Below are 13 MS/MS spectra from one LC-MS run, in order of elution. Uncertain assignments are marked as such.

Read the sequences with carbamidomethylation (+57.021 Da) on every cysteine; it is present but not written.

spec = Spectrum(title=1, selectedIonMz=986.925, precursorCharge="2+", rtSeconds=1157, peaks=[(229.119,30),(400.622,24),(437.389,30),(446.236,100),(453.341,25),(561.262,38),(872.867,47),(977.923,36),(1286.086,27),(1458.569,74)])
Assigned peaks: [(446.236, "y4"), (1458.569, "y13"), (872.867, "y16(2+)"), (561.262, "y5"), (977.923, "precursor-18(2+)"), (229.119, "b2")]
Top hit: IDASKNEEDEGHSN(+0.98)SSPR
Confidence in the match: 0.55

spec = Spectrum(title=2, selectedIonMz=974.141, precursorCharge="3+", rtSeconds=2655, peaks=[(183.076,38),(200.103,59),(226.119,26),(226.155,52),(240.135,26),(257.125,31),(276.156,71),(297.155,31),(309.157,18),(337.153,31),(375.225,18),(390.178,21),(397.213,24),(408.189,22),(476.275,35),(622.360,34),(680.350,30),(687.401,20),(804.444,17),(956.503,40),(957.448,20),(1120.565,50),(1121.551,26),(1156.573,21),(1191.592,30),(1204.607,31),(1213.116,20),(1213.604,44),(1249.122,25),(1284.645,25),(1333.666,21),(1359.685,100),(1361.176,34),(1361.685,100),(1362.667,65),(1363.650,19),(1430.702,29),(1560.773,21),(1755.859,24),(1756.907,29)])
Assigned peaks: [(1361.685, "b14"), (1359.685, "y13"), (276.156, "y2"), (200.103, "b2"), (226.155, "int. PK"), (1120.565, "y10"), (183.076, "b2-17"), (476.275, "y4"), (1361.176, "y27(2+)"), (622.360, "int. PKPVEA"), (257.125, "b3"), (337.153, "b4-17"), (297.155, "int. GPAA"), (1191.592, "y11"), (680.350, "y13(2+)"), (1430.702, "y14"), (240.135, "int. PAA"), (226.119, "int. GPA"), (397.213, "int. PVEA"), (1755.859, "y17"), (408.189, "b5-17"), (375.225, "y3"), (804.444, "y7")]
Top hit: AQGPAAS(+27.99)AEEPKPVEAPAANSDQTVTVKE
Confidence in the match: 0.40

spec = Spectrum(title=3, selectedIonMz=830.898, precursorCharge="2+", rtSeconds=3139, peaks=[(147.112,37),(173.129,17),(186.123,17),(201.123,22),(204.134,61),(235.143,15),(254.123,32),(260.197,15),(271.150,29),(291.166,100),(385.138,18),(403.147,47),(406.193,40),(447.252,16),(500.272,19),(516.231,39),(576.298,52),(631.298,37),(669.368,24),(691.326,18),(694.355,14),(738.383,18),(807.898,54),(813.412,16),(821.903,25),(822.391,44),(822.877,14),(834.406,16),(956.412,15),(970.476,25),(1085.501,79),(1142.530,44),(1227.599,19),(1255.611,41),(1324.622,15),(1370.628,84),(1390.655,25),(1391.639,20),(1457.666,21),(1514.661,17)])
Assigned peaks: [(291.166, "y3"), (1370.628, "b12"), (1085.501, "b9"), (204.134, "y2"), (576.298, "y6"), (822.391, "precursor-17(2+)"), (1142.530, "b10"), (1255.611, "b11"), (406.193, "y4"), (147.112, "y1"), (254.123, "b2-17"), (271.150, "b2"), (821.903, "precursor-18(2+)"), (970.476, "b8"), (1390.655, "y13"), (669.368, "b6"), (201.123, "int. SI"), (1457.666, "b13"), (691.326, "y7"), (173.129, "int. SI-28"), (186.123, "y2-18")]
Top hit: NRPTSIS(+27.99)WDGLDSGK
Confidence in the match: 0.80

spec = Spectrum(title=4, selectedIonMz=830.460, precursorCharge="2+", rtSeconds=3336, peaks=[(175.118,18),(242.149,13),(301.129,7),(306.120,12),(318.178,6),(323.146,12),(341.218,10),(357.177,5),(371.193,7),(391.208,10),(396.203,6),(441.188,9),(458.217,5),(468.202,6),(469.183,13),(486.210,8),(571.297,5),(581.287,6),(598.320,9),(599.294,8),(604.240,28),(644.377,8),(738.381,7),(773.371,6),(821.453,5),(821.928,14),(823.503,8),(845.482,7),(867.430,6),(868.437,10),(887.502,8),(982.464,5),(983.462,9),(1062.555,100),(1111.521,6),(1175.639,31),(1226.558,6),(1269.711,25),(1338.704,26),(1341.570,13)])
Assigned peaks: [(1269.711, "y12"), (175.118, "y1"), (391.208, "b3"), (599.294, "b5-18"), (845.482, "y8"), (821.453, "precursor-18(2+)")]
Top hit: YARPEVVGQTSALLR
Confidence in the match: 0.60

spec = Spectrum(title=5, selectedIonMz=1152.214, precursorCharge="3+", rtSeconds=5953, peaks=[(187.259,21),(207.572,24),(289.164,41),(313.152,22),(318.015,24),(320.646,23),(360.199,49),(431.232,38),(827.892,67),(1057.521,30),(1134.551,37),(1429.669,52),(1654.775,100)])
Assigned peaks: [(1654.775, "y16"), (827.892, "y16(2+)"), (1429.669, "y13"), (360.199, "y3"), (289.164, "y2"), (431.232, "y4"), (1057.521, "y9"), (313.152, "int. PNT")]
Top hit: LSLPNTAWGSPSPEAAGYPGAGAEDEQQQLAANR at M+1
Confidence in the match: 0.60

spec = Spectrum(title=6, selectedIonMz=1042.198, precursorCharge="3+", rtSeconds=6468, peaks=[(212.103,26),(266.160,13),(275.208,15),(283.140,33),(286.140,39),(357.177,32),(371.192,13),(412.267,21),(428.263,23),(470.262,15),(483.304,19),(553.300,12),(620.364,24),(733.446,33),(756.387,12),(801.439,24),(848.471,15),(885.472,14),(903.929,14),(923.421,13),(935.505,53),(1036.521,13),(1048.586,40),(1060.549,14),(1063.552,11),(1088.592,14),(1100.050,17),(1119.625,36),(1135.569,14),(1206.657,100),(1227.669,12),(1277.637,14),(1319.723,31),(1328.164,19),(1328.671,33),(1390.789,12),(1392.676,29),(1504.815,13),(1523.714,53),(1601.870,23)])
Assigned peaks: [(286.140, "b3"), (1328.671, "y24(2+) 13C"), (357.177, "b4"), (1392.676, "b13"), (1328.164, "y24(2+)"), (470.262, "b5"), (275.208, "y2")]
Top hit: S(+27.99)GLAIVSQHDLDQLQADAINAFGESLQKK
Confidence in the match: 0.35

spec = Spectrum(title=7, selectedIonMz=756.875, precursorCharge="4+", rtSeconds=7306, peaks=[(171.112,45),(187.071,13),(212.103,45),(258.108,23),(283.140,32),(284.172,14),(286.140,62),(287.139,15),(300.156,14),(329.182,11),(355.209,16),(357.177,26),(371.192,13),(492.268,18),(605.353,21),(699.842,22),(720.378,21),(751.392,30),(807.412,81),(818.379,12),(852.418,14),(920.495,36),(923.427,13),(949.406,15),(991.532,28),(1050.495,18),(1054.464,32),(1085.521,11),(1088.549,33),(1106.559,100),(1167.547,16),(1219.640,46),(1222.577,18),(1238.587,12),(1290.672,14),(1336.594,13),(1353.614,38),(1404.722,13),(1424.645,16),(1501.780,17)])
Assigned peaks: [(1106.559, "y10"), (807.412, "y7"), (286.140, "b3"), (1219.640, "y11"), (212.103, "int. PN"), (171.112, "b2"), (920.495, "y8"), (1088.549, "y10-18"), (283.140, "int. PNA"), (751.392, "y14(2+)"), (991.532, "y9"), (357.177, "b4"), (258.108, "int. ADA"), (720.378, "y6"), (605.353, "y5"), (492.268, "y4"), (1501.780, "y14"), (355.209, "y3"), (284.172, "y2"), (852.418, "y24(3+)"), (1290.672, "y12"), (300.156, "int. DAL"), (187.071, "int. AD"), (371.192, "int. ADAL"), (923.427, "y17-17(2+)"), (1404.722, "y13"), (1085.521, "y20(2+)"), (329.182, "a4")]
Top hit: VADALTNAVAHVDDMPNALS(+27.99)ALSDLHAHK
Confidence in the match: 0.90
Bond coverage: 18 of 28; Species: Homo sapiens; Residues whose order the peaks leave open: V1-A2, T6-V9, A10-M15, H28-K29

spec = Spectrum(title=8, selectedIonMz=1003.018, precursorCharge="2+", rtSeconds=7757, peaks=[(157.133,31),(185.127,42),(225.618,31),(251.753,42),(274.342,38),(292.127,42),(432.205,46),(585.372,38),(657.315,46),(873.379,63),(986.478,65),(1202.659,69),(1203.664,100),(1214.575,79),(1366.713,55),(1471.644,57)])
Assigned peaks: [(1203.664, "y11 13C"), (1202.659, "y11"), (292.127, "b2"), (585.372, "y6")]
Top hit: YQFSLYPIFMEGVGKPK at M+1
Confidence in the match: 0.60

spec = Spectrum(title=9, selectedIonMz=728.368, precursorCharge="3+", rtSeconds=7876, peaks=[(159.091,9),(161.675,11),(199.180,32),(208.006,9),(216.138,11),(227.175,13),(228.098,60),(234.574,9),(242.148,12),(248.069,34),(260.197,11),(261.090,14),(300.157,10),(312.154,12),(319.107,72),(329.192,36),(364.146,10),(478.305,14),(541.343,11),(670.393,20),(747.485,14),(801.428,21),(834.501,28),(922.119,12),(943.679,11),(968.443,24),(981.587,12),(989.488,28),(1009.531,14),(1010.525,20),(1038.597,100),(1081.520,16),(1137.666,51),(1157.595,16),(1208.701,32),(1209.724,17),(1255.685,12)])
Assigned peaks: [(329.192, "y3"), (989.488, "y9"), (968.443, "b9"), (801.428, "y7"), (670.393, "y6"), (1081.520, "b10"), (541.343, "y5")]
Top hit: VSNHQSSLDLLGMMEVLPGR
Confidence in the match: 0.90
Bond coverage: 7 of 19; Species: Homo sapiens; Residues whose order the peaks leave open: V1-D9, G12-M13, V16-L17, P18-R20

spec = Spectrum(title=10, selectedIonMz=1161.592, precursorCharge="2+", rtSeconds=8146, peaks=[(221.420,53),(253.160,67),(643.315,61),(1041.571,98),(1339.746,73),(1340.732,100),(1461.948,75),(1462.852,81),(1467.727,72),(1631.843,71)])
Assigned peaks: [(1041.571, "y11"), (1339.746, "y14"), (1631.843, "y16"), (643.315, "y7")]
Top hit: NLSFDIYEGQITALLGHSGTGK at M+1
Confidence in the match: 0.60

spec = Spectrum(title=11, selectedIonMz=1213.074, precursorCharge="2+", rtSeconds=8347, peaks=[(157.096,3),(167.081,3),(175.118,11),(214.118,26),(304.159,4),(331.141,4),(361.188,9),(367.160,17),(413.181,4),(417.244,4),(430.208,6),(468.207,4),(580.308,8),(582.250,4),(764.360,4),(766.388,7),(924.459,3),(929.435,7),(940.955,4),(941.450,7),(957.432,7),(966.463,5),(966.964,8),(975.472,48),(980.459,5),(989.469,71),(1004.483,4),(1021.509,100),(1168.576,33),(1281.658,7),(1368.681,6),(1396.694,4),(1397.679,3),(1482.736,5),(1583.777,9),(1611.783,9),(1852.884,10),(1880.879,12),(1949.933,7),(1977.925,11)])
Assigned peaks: [(1021.509, "y8"), (989.469, "y17(2+)"), (1168.576, "y9"), (214.118, "b2"), (367.160, "int. PPGD"), (1880.879, "y16"), (175.118, "y1"), (1977.925, "y17"), (361.188, "b3"), (1611.783, "y13"), (580.308, "y4"), (1281.658, "y10"), (941.450, "y16(2+) 13C"), (766.388, "y5"), (1368.681, "y11"), (430.208, "b4-18"), (1482.736, "y12"), (980.459, "y17-18(2+)"), (940.955, "y16(2+)"), (417.244, "y3"), (1004.483, "y8-17"), (304.159, "y2"), (924.459, "y7")]
Top hit: VNFSPPGDT(+27.99)NSLFPGTWYLER
Confidence in the match: 0.75
Also possible: VNFSPPGDTNS(+27.99)LFPGTWYLER [0.10]
Species: Homo sapiens

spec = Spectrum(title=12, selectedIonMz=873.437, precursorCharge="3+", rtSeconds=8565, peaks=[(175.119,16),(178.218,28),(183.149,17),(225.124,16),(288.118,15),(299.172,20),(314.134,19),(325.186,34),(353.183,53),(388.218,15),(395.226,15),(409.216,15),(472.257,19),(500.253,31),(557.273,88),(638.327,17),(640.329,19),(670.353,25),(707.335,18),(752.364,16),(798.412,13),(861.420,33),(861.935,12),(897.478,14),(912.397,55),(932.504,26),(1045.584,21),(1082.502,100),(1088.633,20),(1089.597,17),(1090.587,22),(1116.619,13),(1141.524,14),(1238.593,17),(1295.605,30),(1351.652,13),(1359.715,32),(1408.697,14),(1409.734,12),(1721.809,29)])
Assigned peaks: [(1082.502, "y9"), (557.273, "b6"), (912.397, "y7"), (353.183, "b4"), (325.186, "a4"), (861.420, "y16(2+)"), (500.253, "b5"), (1295.605, "y12"), (1721.809, "y16"), (670.353, "b7"), (299.172, "int. GLQ"), (314.134, "int. PSE"), (472.257, "a5"), (638.327, "y5"), (1238.593, "y11"), (225.124, "b2"), (752.364, "y6"), (175.119, "y1"), (409.216, "y3"), (897.478, "b9"), (1408.697, "y13"), (798.412, "b8")]
Top hit: (-18.01)-ELGAFGLQVPSELGGVGLCNTQYAR
Confidence in the match: 0.75

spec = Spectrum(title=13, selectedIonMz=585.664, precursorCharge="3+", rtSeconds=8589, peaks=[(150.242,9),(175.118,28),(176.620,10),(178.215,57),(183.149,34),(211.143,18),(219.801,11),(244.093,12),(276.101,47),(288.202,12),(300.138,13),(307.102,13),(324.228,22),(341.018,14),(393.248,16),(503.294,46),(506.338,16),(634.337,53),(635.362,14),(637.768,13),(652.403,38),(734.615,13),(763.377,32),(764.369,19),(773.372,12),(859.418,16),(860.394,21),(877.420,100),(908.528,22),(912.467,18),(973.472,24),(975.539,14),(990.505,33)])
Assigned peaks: [(877.420, "y7"), (634.337, "y5"), (503.294, "y4"), (652.403, "b6"), (183.149, "a2"), (990.505, "y8"), (763.377, "y6"), (175.118, "y1"), (973.472, "y8-17"), (324.228, "b3"), (860.394, "y7-17"), (211.143, "b2"), (244.093, "int. NE"), (288.202, "y2")]
Top hit: PILLQSLLNEMNTLR
Confidence in the match: 0.99
Bond coverage: 10 of 14; Species: Homo sapiens; Residues whose order the peaks leave open: P1-I2, L4-S6, N12-T13

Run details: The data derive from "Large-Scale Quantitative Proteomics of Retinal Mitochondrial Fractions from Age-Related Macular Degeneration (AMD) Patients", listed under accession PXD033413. The sample material stems from Homo sapiens. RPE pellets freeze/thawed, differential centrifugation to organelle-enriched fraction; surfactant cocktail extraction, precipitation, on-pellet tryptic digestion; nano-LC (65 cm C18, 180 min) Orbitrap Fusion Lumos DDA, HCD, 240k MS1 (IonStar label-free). Recorded for this sample: material: retinal pigment epithelium, organelle-enriched fraction; clinical group: early AMD (Minnesota Grading System stage 2). Proteolysis: trypsin. Measured on Orbitrap Fusion Lumos.